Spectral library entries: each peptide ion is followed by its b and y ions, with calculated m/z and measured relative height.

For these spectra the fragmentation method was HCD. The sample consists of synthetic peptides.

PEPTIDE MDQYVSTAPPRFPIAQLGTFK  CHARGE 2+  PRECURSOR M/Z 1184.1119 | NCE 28
1. (147.113,50) <y1+>
2. (294.181,316) <y2+>
3. (375.133,416) <b3+>
4. (395.229,266) <y3+>
5. (452.250,516) <y4+>
6. (538.197,450) <b4+>
7. (565.334,366) <y5+>
8. (637.265,250) <b5+>
9. (693.393,150) <y6+>
10. (736.425,150) <y13++>
11. (764.430,266) <y7+>
12. (896.382,216) <b8+>
13. (915.517,100) <y17++>
14. (974.567,133) <y9+>
15. (1061.078,166) <y19++>
16. (1471.842,999) <y13+>
17. (1542.879,133) <y14+>
18. (1603.794,166) <b14+>
19. (1674.831,117) <b15+>
20. (1730.959,166) <y16+>

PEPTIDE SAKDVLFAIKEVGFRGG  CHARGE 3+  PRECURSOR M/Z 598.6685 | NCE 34
1. (133.061,10) <y2+>
2. (159.076,150) <b2+>
3. (287.171,30) <b3+>
4. (289.162,40) <y3+>
5. (381.213,30) <b7++>
6. (402.198,210) <b4+>
7. (425.233,340) <y8++>
8. (436.230,70) <y4+>
9. (473.274,40) <b9++>
10. (481.775,80) <y9++>
11. (493.252,569) <y5+>
12. (501.267,150) <b5+>
13. (517.293,100) <y10++>
14. (590.827,180) <y11++>
15. (592.320,699) <y6+>
16. (601.843,60) <b11++>
17. (614.351,200) <b6+>
18. (647.369,170) <y12++>
19. (651.377,10) <b12++>
20. (696.904,130) <y13++>
21. (721.363,999) <y7+>
22. (754.417,400) <y14++>
23. (761.419,120) <b7+>
24. (818.464,190) <y15++>
25. (832.456,230) <b8+>
26. (849.458,609) <y8+>
27. (853.983,10) <y16++>
28. (945.540,90) <b9+>
29. (962.542,170) <y9+>
30. (1033.579,160) <y10+>
31. (1180.647,110) <y11+>
32. (1293.731,30) <y12+>

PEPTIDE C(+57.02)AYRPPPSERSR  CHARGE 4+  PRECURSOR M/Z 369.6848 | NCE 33
1. (175.119,140) <y1+>
2. (209.630,100) <y3++>
3. (232.075,40) <b2+>
4. (262.151,70) <y2+>
5. (274.151,30) <y4++>
6. (276.123,60) <b4++>
7. (276.816,20) <y7+++>
8. (309.167,90) <y8+++>
9. (317.667,70) <y5++>
10. (324.650,30) <b5++>
11. (361.200,180) <y9+++>
12. (366.193,669) <y6++>
13. (414.720,689) <y7++>
14. (415.555,679) <y10+++>
15. (418.252,20) <y3+>
16. (439.234,999) <y11+++>
17. (463.246,629) <y8++>
18. (547.295,20) <y4+>
19. (551.240,30) <b4+>
20. (634.327,40) <y5+>
21. (731.379,120) <y6+>
22. (828.432,50) <y7+>

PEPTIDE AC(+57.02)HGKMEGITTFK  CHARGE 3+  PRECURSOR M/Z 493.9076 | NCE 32
1. (147.113,937) <y1+>
2. (232.075,208) <b2+>
3. (294.181,333) <y2+>
4. (369.134,208) <b3+>
5. (395.229,270) <y3+>
6. (426.155,146) <b4+>
7. (496.277,645) <y4+>
8. (554.250,166) <b5+>
9. (556.294,229) <y10++>
10. (593.771,104) <b11++>
11. (624.824,999) <y11++>
12. (666.382,645) <y6+>
13. (795.425,354) <y7+>
14. (871.355,125) <b8+>
15. (926.465,208) <y8+>
16. (1054.560,125) <y9+>
17. (1111.582,187) <y10+>

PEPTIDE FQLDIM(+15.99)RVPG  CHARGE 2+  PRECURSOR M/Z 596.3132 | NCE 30
1. (173.092,699) <y2+>
2. (272.160,20) <y3+>
3. (276.134,999) <b2+>
4. (344.694,10) <y6++>
5. (389.218,80) <b3+>
6. (428.262,80) <y4+>
7. (460.737,130) <b7++>
8. (504.245,50) <b4+>
9. (510.271,60) <b8++>
10. (522.779,20) <y9++>
11. (575.297,140) <y5+>
12. (617.329,20) <b5+>
13. (688.381,190) <y6+>
14. (803.408,410) <y7+>
15. (916.492,799) <y8+>
16. (920.466,90) <b7+>
17. (1019.534,230) <b8+>
18. (1044.551,10) <y9+>

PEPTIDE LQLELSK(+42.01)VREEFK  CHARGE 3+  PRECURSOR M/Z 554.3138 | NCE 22
1. (242.150,190) <b2+>
2. (294.181,20) <y2+>
3. (355.234,20) <b3+>
4. (532.790,30) <y8++>
5. (589.332,60) <y9++>
6. (653.854,170) <y10++>
7. (684.393,20) <b6+>
8. (710.396,999) <y11++>
9. (774.425,80) <y12++>

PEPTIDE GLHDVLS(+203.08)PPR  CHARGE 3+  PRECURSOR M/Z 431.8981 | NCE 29
1. (171.113,30) <b2+>
2. (175.119,230) <y1+>
3. (272.172,50) <y2+>
4. (308.172,999) <b3+>
5. (369.224,959) <y3+>
6. (423.199,929) <b4+>
7. (522.267,729) <b5+>
8. (635.351,340) <b6+>

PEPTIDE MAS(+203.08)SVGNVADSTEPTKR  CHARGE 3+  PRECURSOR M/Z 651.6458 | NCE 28
1. (175.119,30) <y1+>
2. (203.085,40) <b2+>
3. (501.314,70) <y4+>
4. (630.357,10) <y5+>
5. (637.820,70) <y12++>
6. (687.355,50) <y13++>
7. (730.871,50) <y14++>
8. (818.437,70) <y7+>
9. (875.926,999) <y15++>
10. (933.464,50) <y8+>
11. (1004.501,110) <y9+>
12. (1103.569,30) <y10+>
13. (1217.612,20) <y11+>
14. (1274.634,90) <y12+>
15. (1373.702,20) <y13+>

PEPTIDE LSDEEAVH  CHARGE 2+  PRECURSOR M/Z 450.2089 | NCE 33
1. (156.077,999) <y1+>
2. (201.123,170) <b2+>
3. (255.145,290) <y2+>
4. (316.150,20) <b3+>
5. (326.182,160) <y3+>
6. (455.225,110) <y4+>
7. (584.267,130) <y5+>
8. (699.294,260) <y6+>
9. (786.326,470) <y7+>

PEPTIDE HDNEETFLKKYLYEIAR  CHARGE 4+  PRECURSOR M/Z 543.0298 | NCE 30
1. (175.119,130) <y1+>
2. (180.124,20) <y3++>
3. (246.156,270) <y2+>
4. (253.093,210) <b2+>
5. (313.114,60) <b5++>
6. (326.177,160) <y5++>
7. (359.240,729) <y3+>
8. (363.638,130) <b6++>
9. (367.136,100) <b3+>
10. (382.719,30) <y6++>
11. (432.927,80) <y10+++>
12. (481.950,150) <y11+++>
13. (488.283,999) <y4+>
14. (496.179,589) <b4+>
15. (506.924,90) <b12+++>
16. (515.633,320) <y12+++>
17. (528.298,120) <y8++>
18. (561.279,40) <b13+++>
19. (592.345,350) <y9++>
20. (604.293,70) <b14+++>
21. (621.809,90) <b10++>
22. (625.221,629) <b5+>
23. (639.675,70) <y15+++>
24. (648.887,390) <y10++>
25. (651.346,759) <y5+>
26. (678.018,140) <y16+++>
27. (703.341,160) <b11++>
28. (722.422,370) <y11++>
29. (726.269,350) <b6+>
30. (759.883,230) <b12++>
31. (764.430,190) <y6+>
32. (772.945,350) <y12++>
33. (837.467,70) <y13++>
34. (841.415,50) <b13++>
35. (873.337,210) <b7+>
36. (901.988,40) <y14++>
37. (905.936,80) <b14++>
38. (927.493,190) <y7+>
39. (986.421,90) <b8+>
40. (1055.588,140) <y8+>